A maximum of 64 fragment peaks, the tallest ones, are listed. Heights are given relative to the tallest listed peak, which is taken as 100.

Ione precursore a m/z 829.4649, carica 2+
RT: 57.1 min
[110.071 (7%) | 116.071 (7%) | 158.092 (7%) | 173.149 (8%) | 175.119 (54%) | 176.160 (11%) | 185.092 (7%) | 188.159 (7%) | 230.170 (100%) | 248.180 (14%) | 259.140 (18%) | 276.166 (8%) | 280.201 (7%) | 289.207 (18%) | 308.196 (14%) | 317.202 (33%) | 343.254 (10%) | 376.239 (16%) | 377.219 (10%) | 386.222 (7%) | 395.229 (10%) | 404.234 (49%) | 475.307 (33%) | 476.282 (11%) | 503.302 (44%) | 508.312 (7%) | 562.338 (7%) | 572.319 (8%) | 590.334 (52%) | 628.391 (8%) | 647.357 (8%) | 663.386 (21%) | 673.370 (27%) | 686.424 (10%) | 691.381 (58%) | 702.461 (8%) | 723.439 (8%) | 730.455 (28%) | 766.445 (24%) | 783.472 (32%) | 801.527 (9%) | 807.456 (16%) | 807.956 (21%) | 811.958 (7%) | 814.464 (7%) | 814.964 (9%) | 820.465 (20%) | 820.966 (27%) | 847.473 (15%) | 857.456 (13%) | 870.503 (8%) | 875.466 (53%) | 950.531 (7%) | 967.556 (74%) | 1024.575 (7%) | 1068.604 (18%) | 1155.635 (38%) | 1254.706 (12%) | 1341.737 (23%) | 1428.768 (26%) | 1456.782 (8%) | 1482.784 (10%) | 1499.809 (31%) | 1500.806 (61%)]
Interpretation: [TMT6plex]-SSVSTPSPPISLTR, secure, 99%
Elemental formula: C69[13C]4H125N18[15N]O24; Calculated monoisotopic mass: 1656.9249 Da; Share of listed intensity explained: 74%; Cleavages seen: 11 of 13; Source protein: Muscular LMNA interacting protein (MLIP, F7DV91); Protein's organism: Equus caballus
Fragment ions:
ion	m/z
whole tag	230.170
y9	967.556
b5	691.381
y1	175.119
b7	875.466
b4	590.334
b2	404.234
b3	503.302
y11	1155.635
b1	317.202
a3	475.307
y7	783.472
b5-H2O	673.370
precursor-H2O^2+ isotope	820.966
y7-NH3	766.445
y13	1341.737
a5	663.386
precursor-H2O^2+	820.465
a1	289.207
y10	1068.604
y2-NH3	259.140
a2	376.239
a7	847.473
internal PPI	308.196
b7-H2O	857.456
y12	1254.706
y4	476.282
y6	686.424
internal SPPI	395.229
y8	870.503
y2	276.166
b4-H2O	572.319
b2-H2O	386.222
y1-NH3	158.092
internal PS	185.092
internal PPISL	508.312
y9-NH3	950.531
a4	562.338

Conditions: The origin of the sample is Equus caballus. Conditions of this sample: strain: Warmblood; material: gluteus medius muscle; mixed groups: myofibrillar myopathy and control horses in one TMT10 set; extract: RIPA buffer protein extract, tryptic peptides. The peptides result from digestion with trypsin. Instrument used: Q Exactive HF.